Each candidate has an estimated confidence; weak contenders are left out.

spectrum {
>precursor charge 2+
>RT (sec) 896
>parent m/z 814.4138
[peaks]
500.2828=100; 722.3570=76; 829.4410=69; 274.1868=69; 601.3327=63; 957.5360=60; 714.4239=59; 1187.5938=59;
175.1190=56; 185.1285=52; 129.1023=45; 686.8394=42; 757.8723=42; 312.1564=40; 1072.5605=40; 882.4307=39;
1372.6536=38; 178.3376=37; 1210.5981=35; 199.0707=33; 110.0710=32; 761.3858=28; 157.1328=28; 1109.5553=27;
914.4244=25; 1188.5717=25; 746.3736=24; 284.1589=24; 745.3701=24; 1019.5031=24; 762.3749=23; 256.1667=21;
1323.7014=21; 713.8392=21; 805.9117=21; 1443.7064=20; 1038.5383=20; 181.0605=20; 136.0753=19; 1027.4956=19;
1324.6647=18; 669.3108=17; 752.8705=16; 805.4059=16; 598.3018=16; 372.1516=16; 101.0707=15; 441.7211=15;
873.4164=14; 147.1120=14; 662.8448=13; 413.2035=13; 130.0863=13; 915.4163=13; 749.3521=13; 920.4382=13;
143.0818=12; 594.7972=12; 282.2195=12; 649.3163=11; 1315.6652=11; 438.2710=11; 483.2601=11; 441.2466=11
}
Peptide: LAAGQDDKDITPEVR (prob. 90%)
Modifications: none; Formula: C68H114N20O26; Calculated mass: 1626.8213 Da; Error: -5.1 ppm; Measured neutral mass: 1626.813 Da
Annotated peaks: imm Q at 101.0707; internal AA at 143.0818; a2 at 157.1328; y1 at 175.1190; b2 at 185.1285; b3 at 256.1667; y2 at 274.1868; internal AGQD at 372.1516; b5 at 441.2466; y4-NH3 at 483.2601; y4 at 500.2828; y5 at 601.3327; y11-H2O++ at 649.3163; b13-NH3++ at 669.3108; y12++ at 686.8394; y13-NH3++ at 713.8392; y6 at 714.4239; y13++ at 722.3570; y14-NH3++ at 749.3521; y14++ at 757.8723; parent-H2O++ at 805.4059; parent-NH3++ at 805.9117; y7 at 829.4410; b9 at 914.4244; y8 at 957.5360; b10 at 1027.4956; y9 at 1072.5605; y10 at 1187.5938; y11 at 1315.6652; y12 at 1372.6536; y13 at 1443.7064

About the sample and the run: The sample derives from Vibrio cholerae O1 biovar El Tor str. N16961. Protease for the digest: trypsin. The spectra were recorded on Orbitrap Fusion Lumos.